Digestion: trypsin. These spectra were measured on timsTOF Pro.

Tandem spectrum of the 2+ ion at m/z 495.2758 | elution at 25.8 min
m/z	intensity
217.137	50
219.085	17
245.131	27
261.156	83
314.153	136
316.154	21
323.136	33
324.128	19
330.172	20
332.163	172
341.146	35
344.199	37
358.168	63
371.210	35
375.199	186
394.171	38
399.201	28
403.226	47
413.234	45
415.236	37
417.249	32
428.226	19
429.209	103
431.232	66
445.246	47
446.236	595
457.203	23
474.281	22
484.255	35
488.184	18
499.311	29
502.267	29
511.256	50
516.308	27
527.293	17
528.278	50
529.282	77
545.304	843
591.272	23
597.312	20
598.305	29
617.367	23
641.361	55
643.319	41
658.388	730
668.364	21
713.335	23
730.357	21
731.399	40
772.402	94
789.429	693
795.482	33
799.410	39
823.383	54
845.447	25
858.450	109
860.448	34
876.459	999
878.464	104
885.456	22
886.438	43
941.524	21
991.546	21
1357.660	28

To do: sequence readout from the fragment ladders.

The 2+ precursor ion, m/z 495.2758, has neutral mass 988.537 Da.

y series, read from the C-terminus, beginning at water plus a proton (19.018):
y2 261.156: +242.138 = perhaps E + L/I, or K + N (order unknown)
y3 375.199: +114.043 = N
y4 446.236: +71.037 = A
y5 545.304: +99.068 = V
y6 658.388: +113.084 = L/I
y7 789.429: +131.041 = M
y8 876.459: +87.030 = S
Delta mass, final y ion to intact peptide (MH+): 113.09 = L/I

b ions, from the N-terminus, starting at a proton (1.007):
b(n) 332.163: +331.156 = an unread stretch
b(n) 445.246: +113.083 = L/I

So far the sequence reads LSMLVAN<gap 242.138>, with masses in place of the unread parts. Leu and Ile weigh the same, so both are written L.

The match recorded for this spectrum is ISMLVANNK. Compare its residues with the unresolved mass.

NK accounts for the 242.138 gap (calc. 242.138).
The whole peptide comes to 988.538 Da, against 988.537 measured.

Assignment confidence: secure, 99%
Fragment matches: 876.459: y8 | 545.304: y5 | 658.388: y6 | 789.429: y7 | 446.236: y4 | 375.199: y3 | 332.163: b3 | 314.153: b3-H2O | 858.450: y8-H2O | 429.209: y4-NH3 | 772.402: y7-NH3 | 261.156: y2 | 431.232: int(SMLV) | 358.168: y3-NH3 | 641.361: y6-NH3 | 528.278: y5-NH3 | 217.137: int(ML-CO) | 445.246: b4 | 415.236: int(MLVA) | 344.199: int(MLV) | 399.201: int(VANN) | 245.131: int(ML) | 428.226: y4-H2O